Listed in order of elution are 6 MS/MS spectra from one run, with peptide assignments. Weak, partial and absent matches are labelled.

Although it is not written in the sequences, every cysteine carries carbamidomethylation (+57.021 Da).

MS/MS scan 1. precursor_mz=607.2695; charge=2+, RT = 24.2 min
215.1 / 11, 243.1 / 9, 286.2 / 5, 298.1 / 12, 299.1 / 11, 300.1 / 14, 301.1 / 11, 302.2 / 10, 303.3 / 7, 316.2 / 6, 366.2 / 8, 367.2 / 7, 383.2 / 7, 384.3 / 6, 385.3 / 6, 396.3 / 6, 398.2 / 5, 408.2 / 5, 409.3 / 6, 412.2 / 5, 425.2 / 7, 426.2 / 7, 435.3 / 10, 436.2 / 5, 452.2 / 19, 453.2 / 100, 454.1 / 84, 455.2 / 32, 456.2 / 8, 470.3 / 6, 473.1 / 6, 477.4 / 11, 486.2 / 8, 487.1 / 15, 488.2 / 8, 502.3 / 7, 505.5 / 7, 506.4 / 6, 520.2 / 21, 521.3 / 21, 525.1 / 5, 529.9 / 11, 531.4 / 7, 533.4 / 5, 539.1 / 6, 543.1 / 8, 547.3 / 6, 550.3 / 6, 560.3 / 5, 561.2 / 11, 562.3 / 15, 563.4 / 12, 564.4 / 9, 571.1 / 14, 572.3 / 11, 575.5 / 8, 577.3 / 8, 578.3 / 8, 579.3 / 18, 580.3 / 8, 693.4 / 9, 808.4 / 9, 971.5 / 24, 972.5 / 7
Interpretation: LEYDSTSDQR
Confidence in the match: 90%
Runners-up: -
Precursor mass error: -1.2 ppm | Matched intensity: 14% | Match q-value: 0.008 | Source protein: Regulator of nonsense transcripts 1 (TCDM_09086, V5B6D8) | Protein positions: 345-354 | Protein's organism: Trypanosoma cruzi
Ion assignments:
971.5  y8
521.3  b4
215.1  a2
243.1  b2
693.4  y6
808.4  y7
486.2  y8++
972.5  y8 13C
505.5  y4
286.2  y2-NH3

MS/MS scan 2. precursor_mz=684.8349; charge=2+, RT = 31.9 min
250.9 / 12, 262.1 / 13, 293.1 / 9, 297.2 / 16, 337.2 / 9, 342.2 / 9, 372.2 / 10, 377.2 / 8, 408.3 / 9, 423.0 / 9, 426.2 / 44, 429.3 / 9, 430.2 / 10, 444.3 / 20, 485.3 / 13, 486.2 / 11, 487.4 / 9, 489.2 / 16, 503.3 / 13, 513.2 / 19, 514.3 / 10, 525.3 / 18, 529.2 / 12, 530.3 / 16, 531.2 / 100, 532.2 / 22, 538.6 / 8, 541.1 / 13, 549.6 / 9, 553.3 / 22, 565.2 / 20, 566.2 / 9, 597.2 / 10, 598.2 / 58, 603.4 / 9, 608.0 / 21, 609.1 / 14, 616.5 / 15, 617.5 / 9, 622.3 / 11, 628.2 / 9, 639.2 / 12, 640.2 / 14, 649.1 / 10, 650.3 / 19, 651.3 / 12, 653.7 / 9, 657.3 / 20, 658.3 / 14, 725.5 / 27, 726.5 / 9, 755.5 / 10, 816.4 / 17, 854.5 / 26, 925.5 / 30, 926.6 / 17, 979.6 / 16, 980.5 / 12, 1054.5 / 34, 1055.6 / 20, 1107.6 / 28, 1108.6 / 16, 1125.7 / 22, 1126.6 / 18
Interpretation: no confident match

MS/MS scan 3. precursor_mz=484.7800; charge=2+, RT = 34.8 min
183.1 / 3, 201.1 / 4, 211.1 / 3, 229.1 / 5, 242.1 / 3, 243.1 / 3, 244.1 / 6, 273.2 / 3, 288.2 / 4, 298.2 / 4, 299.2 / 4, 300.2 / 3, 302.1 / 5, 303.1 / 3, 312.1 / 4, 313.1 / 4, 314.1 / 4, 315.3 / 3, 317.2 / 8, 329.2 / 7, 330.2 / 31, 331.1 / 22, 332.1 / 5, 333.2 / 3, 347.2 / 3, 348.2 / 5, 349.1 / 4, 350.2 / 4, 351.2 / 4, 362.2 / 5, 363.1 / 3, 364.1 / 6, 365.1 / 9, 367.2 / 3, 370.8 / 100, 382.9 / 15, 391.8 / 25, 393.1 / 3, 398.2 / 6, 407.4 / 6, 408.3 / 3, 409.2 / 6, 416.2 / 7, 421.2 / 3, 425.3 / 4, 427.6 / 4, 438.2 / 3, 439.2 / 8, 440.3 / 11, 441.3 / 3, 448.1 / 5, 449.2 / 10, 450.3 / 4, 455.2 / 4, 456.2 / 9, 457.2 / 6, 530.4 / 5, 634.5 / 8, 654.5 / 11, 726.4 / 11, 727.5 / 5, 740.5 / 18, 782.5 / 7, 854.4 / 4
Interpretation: EVPLNVAAR
Confidence in the match: 70%
Runners-up: -
Ion assignments:
370.8  y7++
740.5  y7
439.2  b4
317.2  y3
416.2  y4
530.4  y5
201.1  a2
298.2  a3
211.1  b2-H2O
421.2  b4-H2O

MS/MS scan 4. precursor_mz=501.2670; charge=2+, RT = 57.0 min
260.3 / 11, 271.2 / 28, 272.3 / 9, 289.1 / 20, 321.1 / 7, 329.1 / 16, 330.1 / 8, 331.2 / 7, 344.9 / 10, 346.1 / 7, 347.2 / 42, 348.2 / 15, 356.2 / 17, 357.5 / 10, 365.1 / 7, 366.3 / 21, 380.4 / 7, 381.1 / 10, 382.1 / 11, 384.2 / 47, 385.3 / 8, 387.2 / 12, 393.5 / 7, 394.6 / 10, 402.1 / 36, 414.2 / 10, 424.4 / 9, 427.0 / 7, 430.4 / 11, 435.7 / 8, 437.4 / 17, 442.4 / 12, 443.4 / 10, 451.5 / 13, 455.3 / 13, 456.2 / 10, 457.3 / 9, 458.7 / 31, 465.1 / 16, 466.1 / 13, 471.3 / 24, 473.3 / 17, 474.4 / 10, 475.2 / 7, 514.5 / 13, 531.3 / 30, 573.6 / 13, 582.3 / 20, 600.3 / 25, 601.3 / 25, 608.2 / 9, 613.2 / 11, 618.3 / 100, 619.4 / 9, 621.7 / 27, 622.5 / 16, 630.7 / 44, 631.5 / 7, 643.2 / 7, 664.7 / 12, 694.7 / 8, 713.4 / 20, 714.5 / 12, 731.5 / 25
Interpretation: EELVENLR
Confidence in the match: 55%
Runners-up: ERGWALNR [5%]
Ion assignments for the first candidate:
384.2  y3-H2O
402.1  y3
531.3  y4
271.2  y2-NH3
600.3  b5
471.3  b4
582.3  b5-H2O

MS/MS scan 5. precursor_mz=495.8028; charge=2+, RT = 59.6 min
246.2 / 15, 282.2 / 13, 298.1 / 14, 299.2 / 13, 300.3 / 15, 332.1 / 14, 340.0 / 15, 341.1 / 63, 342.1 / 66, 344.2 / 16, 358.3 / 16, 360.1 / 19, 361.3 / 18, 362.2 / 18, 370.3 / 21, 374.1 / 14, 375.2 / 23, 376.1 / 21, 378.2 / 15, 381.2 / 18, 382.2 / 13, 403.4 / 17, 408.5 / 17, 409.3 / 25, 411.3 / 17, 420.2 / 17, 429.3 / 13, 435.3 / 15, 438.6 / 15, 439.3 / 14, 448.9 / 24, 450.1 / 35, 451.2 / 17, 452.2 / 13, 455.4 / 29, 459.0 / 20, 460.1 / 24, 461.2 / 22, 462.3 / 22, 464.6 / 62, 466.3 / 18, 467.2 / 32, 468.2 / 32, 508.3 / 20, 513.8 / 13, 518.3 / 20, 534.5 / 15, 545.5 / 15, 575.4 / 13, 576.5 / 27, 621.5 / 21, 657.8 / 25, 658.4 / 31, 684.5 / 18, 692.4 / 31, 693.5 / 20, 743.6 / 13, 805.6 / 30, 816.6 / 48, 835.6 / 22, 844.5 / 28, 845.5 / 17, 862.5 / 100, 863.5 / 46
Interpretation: QAVALFTIK
Confidence in the match: 70%
Runners-up: -
Ion assignments:
862.5  y8
863.5  y8 13C
692.4  y6
844.5  b8
621.5  y5
370.3  b4
508.3  y4
466.3  b5-NH3
845.5  b8 13C
282.2  b3-NH3

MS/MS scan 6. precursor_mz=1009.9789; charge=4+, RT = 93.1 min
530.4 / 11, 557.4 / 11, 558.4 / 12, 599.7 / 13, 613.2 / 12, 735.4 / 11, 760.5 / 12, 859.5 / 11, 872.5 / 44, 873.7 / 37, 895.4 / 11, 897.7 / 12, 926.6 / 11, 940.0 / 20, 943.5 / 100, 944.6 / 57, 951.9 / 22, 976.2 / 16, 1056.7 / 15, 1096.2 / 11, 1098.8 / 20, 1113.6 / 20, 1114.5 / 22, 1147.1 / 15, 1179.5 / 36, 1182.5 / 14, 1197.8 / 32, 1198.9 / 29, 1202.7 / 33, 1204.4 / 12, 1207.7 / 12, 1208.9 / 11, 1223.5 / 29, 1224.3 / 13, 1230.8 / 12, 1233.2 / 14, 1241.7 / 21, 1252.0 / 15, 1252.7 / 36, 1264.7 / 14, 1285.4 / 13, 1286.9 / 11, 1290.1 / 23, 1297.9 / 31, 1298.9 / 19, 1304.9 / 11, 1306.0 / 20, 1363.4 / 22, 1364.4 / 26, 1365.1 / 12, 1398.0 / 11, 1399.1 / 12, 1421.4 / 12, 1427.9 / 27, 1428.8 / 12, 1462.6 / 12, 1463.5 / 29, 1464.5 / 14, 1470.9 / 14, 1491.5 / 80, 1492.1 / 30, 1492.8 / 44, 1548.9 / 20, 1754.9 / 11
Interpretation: unidentified

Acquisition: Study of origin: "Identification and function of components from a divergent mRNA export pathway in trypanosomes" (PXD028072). Species of origin: Trypanosoma cruzi Dm28c. Sample details: strain: Dm28c; treatment: pull-down bait TceIF4AIII. Proteolysis: trypsin. What were the spectra measured on? LTQ Orbitrap XL ETD. Fragment masses are of low resolution, good to about 0.5 m/z.